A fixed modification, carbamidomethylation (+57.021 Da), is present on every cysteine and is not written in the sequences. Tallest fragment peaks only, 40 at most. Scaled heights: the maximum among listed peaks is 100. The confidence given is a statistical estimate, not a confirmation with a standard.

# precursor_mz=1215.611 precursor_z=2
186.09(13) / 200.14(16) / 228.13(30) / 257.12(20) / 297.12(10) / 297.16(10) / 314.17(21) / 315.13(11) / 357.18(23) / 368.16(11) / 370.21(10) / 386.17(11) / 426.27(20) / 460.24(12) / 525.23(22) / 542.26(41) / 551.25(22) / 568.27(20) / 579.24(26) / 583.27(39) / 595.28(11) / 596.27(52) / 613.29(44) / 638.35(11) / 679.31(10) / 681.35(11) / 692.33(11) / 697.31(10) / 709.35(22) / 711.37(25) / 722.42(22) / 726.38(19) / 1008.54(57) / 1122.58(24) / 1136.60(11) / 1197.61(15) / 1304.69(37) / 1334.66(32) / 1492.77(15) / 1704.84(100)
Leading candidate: NLENAAIPDSTPAGAPSLKPDGPPT - 99%
Molecular formula: C105H168N28O38 | Cleavages seen: 12 of 24 | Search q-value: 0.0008 | Precursor neutral mass: 2429.207 Da | Residues whose order the peaks leave open: N1-L2, N4-A5, P8-D9, S10-T11, P12-A13, G14-A15, P16-L18, P20-G22, P23-T25
Peak identities: 186.09 int. NA; 200.14 a2; 228.13 b2; 257.12 int. NAA; 297.12 int. ENA-18; 297.16 int. PAGA; 314.17 y3; 315.13 int. ENA; 357.18 b3; 370.21 int. NAAI; 386.17 int. ENAA; 426.27 int. PSLK; 525.23 b5-17; 542.26 b5; 583.27 y6; 595.28 b6-18; 596.27 b6-17; 613.29 b6; 638.35 int. PSLKPD; 709.35 b7-17; 711.37 y7; 726.38 b7; 1008.54 y10; 1136.60 y12; 1304.69 y14; 1492.77 y16; 1704.84 y18

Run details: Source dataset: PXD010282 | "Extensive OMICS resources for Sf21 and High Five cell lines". The study covers Spodoptera frugiperda and Trichoplusia ni. The sample: strain: Sf21; material: cells; extract: tryptic peptides, high pH reversed-phase prefractionated; method: MaxQuant Andromeda peak list, HCD FTMS. Protease used: trypsin. Processing: isotope clusters collapsed and converted to charge 1; other peaks left as measured.